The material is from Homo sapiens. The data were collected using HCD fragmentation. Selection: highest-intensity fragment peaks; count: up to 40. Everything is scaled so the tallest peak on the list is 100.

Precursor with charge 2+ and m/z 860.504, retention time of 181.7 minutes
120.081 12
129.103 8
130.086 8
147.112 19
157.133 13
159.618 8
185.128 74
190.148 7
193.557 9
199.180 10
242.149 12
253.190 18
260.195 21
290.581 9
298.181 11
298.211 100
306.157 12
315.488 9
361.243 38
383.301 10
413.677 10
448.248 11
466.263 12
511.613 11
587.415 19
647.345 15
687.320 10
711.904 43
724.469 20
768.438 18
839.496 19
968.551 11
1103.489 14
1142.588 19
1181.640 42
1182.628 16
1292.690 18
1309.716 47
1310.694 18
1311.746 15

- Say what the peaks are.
  129.103 y1-H2O, 130.086 y1-NH3, 147.112 y1, 157.133 a2, 185.128 b2, 242.149 internal IQ, 260.195 y2, 298.211 b3, 361.243 y3, 587.415 y5, 711.904 y12²⁺, 724.469 y6, 768.438 y13²⁺, 839.496 y7, 1181.640 y10, 1292.690 y11-NH3, 1309.716 y11

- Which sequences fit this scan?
    IALIQDQVDHLLTLK 99%

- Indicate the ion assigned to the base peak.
  The ion at m/z 298.211 is b3, corresponding to the first 3 residues (IAL), charge 1+.

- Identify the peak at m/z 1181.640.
  m/z 1181.640 is y10: the last 10 residues (DQVDHLLTLK), charge 1+.

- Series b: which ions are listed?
  b2 and b3.